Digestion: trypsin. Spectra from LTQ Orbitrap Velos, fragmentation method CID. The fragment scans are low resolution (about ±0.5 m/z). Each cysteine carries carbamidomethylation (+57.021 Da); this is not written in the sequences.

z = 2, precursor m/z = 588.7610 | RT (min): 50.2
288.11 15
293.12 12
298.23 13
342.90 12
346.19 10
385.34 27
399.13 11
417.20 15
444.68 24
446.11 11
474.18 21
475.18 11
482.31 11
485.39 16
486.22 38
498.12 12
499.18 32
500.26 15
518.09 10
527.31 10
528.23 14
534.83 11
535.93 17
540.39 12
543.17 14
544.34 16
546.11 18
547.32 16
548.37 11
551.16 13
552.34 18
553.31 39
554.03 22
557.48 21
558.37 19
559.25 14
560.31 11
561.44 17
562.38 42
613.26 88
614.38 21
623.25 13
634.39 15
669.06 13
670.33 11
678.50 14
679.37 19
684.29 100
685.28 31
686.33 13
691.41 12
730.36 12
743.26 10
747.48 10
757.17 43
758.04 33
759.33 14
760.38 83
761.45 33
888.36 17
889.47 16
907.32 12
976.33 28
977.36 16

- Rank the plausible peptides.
  DGDEFNNSIR(+10.01) [confident]

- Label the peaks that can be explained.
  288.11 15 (b3)
293.12 12 (unknown)
298.23 13 (y2)
342.90 12 (unknown)
346.19 10 (unknown)
385.34 27 (y3)
399.13 11 (b4-H2O)
417.20 15 (b4)
444.68 24 (unknown)
446.11 11 (unknown)
474.18 21 (unknown)
475.18 11 (unknown)
482.31 11 (unknown)
485.39 16 (unknown)
486.22 38 (unknown)
498.12 12 (unknown)
499.18 32 (y4)
500.26 15 (unknown)
518.09 10 (unknown)
527.31 10 (unknown)
528.23 14 (unknown)
534.83 11 (unknown)
535.93 17 (unknown)
540.39 12 (unknown)
543.17 14 (unknown)
544.34 16 (unknown)
546.11 18 (b5-H2O)
547.32 16 (unknown)
548.37 11 (unknown)
551.16 13 (unknown)
552.34 18 (unknown)
553.31 39 (unknown)
554.03 22 (unknown)
557.48 21 (unknown)
558.37 19 (unknown)
559.25 14 (unknown)
560.31 11 (unknown)
561.44 17 (unknown)
562.38 42 (unknown)
613.26 88 (y5)
614.38 21 (y5 13C)
623.25 13 (unknown)
634.39 15 (unknown)
669.06 13 (unknown)
670.33 11 (unknown)
678.50 14 (unknown)
679.37 19 (unknown)
684.29 100 (unknown)
685.28 31 (unknown)
686.33 13 (unknown)
691.41 12 (unknown)
730.36 12 (unknown)
743.26 10 (unknown)
747.48 10 (unknown)
757.17 43 (unknown)
758.04 33 (unknown)
759.33 14 (unknown)
760.38 83 (y6)
761.45 33 (y6 13C)
888.36 17 (unknown)
889.47 16 (unknown)
907.32 12 (unknown)
976.33 28 (unknown)
977.36 16 (unknown)